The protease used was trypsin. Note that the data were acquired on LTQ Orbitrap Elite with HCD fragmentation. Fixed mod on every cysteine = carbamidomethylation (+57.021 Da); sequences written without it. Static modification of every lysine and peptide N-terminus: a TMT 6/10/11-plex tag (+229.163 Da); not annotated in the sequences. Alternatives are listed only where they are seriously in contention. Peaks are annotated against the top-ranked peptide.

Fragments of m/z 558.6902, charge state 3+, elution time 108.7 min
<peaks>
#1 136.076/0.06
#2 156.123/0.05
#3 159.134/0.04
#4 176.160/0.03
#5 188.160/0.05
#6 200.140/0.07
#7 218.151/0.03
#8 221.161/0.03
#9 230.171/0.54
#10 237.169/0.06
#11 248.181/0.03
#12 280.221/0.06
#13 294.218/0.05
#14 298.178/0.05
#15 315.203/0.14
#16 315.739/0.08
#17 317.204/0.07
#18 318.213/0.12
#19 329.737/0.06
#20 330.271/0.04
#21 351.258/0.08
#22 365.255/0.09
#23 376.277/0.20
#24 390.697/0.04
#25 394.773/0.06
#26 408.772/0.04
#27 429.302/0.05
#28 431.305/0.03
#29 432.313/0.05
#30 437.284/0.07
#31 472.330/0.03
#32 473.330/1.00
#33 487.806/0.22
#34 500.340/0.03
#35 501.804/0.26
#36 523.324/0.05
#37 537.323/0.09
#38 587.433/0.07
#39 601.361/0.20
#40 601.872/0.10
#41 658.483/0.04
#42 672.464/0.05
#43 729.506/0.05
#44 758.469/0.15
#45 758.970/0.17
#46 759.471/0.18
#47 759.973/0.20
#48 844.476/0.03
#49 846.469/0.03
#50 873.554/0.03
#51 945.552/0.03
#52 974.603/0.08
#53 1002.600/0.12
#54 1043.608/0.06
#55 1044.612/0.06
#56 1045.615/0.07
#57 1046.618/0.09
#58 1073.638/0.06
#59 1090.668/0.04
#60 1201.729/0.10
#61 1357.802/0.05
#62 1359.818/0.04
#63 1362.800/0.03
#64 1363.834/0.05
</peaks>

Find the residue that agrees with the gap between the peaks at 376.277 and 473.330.
For a gap of 97.053, the match is proline (P), with residue mass 97.053.

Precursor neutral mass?
1673.049 Da, which is the difference m/z − 1.00728 multiplied by 3.

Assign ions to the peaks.
y1 +K 376.277, y2 +P 473.330, y2++ 237.169, b1 +K 587.433, b1++ 294.218, b2++ +A 329.737, b5 +GSA 873.554, b5++ 437.284, b6 +T 974.603, b6++ 487.806, b9 +GAV 1201.729, b9++ 601.361, cleaved tag 230.171

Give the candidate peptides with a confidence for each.
KAGSATGAVPK
Estimated probability: 0.98
Alternatives: none close